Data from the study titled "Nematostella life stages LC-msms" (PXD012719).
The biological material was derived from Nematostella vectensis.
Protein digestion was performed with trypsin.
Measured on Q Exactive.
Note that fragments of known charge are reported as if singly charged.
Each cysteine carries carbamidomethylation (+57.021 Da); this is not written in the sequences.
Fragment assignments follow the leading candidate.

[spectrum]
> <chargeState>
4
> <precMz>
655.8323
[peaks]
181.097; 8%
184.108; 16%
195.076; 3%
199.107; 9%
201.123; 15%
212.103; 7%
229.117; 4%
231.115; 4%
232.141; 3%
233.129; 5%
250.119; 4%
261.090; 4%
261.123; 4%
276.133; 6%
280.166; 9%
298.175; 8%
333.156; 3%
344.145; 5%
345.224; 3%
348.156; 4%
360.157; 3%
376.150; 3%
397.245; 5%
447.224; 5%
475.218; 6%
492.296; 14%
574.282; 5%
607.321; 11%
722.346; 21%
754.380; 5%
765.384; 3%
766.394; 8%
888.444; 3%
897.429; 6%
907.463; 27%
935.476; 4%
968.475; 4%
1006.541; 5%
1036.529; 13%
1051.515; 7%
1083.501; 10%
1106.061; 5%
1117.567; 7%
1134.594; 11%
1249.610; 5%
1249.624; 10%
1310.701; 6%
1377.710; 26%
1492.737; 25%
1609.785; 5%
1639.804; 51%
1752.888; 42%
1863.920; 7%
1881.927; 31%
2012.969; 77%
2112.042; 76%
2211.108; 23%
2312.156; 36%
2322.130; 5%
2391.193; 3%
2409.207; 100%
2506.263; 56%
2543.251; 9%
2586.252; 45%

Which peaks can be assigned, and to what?
y2+	232.141
y3+	345.224
y4+	492.296
y5+	607.321
y6+	722.346
y8+	907.463
y10+	1134.594
y11+	1249.624
y12+	1377.710
y13+	1492.737
y14+	1639.804
y15+	1752.888
y16+	1881.927
y17+	2012.969
y18+	2112.042
y19+	2211.108
y19++	1106.061
y20+	2312.156
y21+	2409.207
y22+	2506.263
b2+	212.103
y10-NH3+	1117.567
y16-H2O+	1863.920
y21-H2O+	2391.193
b2-NH3+	195.076
a2+	184.108
int(PT-H2O)	181.097
int(PT)	199.107
int(TV)	201.123
int(VM)	231.115
int(ME)	261.090
int(PTV-H2O)	280.166
int(PTV)	298.175
int(VME)	360.157
int(PTVV)	397.245

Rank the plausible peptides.
NPPTVVMELFDKDQVGKDDFLGR
Reliability: almost certain, 99%

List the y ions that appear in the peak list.
y2, y3, y4, y5, y6, y8, y10, y11, y12, y13, y14, y15, y16, y17, y18, y19, y20, y21 and y22.

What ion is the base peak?
What appears at m/z 2409.207 is y21+, namely the last 21 residues (PTVVMELFDKDQVGKDDFLGR), charge 1+.